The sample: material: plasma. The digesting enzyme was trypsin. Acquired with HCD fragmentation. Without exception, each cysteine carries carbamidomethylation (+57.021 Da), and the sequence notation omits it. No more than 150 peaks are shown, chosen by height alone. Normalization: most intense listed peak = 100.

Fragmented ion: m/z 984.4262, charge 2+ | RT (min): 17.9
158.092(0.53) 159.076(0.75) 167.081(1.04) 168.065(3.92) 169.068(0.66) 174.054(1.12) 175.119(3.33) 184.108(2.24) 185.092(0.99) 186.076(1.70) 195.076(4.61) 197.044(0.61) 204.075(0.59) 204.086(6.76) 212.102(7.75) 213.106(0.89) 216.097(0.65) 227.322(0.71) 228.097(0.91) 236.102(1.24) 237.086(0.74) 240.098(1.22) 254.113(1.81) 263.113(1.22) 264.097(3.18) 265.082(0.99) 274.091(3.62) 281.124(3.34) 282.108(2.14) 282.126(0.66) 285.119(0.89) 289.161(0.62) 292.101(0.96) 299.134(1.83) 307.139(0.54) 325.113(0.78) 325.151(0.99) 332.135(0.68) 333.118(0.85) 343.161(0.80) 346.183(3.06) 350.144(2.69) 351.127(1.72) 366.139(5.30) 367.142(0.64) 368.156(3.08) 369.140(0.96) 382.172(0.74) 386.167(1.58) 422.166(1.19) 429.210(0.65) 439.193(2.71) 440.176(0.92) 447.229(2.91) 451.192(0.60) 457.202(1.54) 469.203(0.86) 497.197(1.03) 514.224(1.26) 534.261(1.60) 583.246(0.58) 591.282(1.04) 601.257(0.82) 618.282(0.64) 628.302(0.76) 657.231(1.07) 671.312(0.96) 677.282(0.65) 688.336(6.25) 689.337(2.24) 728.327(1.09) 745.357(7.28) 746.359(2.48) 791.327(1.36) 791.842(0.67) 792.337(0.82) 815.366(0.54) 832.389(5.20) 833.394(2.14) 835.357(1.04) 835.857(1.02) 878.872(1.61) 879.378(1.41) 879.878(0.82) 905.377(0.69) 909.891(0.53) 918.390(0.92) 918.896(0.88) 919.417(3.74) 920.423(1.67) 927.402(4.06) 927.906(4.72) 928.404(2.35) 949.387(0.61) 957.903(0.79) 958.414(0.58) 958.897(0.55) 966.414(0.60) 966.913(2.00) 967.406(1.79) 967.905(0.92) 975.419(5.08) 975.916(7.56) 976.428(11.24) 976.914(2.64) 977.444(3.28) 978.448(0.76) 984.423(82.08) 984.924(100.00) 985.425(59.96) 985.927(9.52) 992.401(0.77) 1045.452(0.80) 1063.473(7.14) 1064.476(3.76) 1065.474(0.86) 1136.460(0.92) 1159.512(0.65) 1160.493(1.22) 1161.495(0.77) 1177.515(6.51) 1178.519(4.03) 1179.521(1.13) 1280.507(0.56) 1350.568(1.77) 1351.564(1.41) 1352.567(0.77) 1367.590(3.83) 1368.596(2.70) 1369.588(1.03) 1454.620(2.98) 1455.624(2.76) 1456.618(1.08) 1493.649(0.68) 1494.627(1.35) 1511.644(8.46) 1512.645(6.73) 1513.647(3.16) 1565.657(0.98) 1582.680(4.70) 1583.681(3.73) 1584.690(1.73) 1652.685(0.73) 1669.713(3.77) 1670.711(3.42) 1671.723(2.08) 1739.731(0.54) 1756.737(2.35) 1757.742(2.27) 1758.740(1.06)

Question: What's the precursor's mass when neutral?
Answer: A neutral mass of 1966.838 Da follows from (m/z − 1.00728) × 2.

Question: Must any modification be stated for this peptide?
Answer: Yes. Reportable: oxidation to kynurenine on W8.

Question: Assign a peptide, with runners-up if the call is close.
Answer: {"NPSSAGSW[+3.9949]NSGSSGPGSTGNR": 0.90}

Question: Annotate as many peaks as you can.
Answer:
ion	m/z
y1-NH3	158.092
int SA	159.076
int PS-H2O	167.081
y1	175.119
a2	184.108
int PS	185.092
b2-NH3	195.076
b2	212.102
b2 isotope	213.106
int SAG	216.097
b3-H2O	281.124
b3-NH3	282.108
b3-H2O isotope	282.126
y2	289.161
b3	299.134
int PSSA	343.161
y3	346.183
b4-H2O	368.156
b4-NH3	369.140
b4	386.167
a5	429.210
b5-H2O	439.193
b5-NH3	440.176
y4	447.229
b5	457.202
b6-NH3	497.197
b6	514.224
y5	534.261
b7-H2O	583.246
y6	591.282
b7	601.257
y7-NH3	671.312
y7	688.336
y7 isotope	689.337
y8-NH3	728.327
y8	745.357
y8 isotope	746.359
b8	791.327
y17++	791.842
y17++ isotope	792.337
y9-NH3	815.366
y9	832.389
y9 isotope	833.394
y18++	835.357
y18++ isotope	835.857
y19++	878.872
y19++ isotope	879.378
y19++ 2nd isotope	879.878
b9	905.377
y20-H2O++	918.390
y20-H2O++ isotope	918.896
y10	919.417
y10 isotope	920.423
y20++	927.402
y20++ isotope	927.906
y20++ 2nd isotope	928.404
precursor-H2O++	975.419
precursor-NH3++	975.916
precursor++	984.423
precursor++ isotope	984.924
precursor++ 2nd isotope	985.425
precursor++ 3rd isotope	985.927
b10	992.401
y12	1063.473
y12 isotope	1064.476
y12 2nd isotope	1065.474
b12	1136.460
y13-H2O	1159.512
y13-NH3	1160.493
y13-NH3 isotope	1161.495
y13	1177.515
y13 isotope	1178.519
y13 2nd isotope	1179.521
b14	1280.507
y14-NH3	1350.568
y14-NH3 isotope	1351.564
y14-NH3 2nd isotope	1352.567
y14	1367.590
y14 isotope	1368.596
y14 2nd isotope	1369.588
y15	1454.620
y15 isotope	1455.624
y15 2nd isotope	1456.618
y16-NH3	1494.627
y16	1511.644
y16 isotope	1512.645
y16 2nd isotope	1513.647
y17-NH3	1565.657
y17	1582.680
y17 isotope	1583.681
y17 2nd isotope	1584.690
y18-NH3	1652.685
y18	1669.713
y18 isotope	1670.711
y18 2nd isotope	1671.723
y19-NH3	1739.731
y19	1756.737
y19 isotope	1757.742
y19 2nd isotope	1758.740

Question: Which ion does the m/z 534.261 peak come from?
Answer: At m/z 534.261: y5, corresponding to the last 5 residues (STGNR), charge 1+.

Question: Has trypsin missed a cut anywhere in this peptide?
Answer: Missed cleavages: none.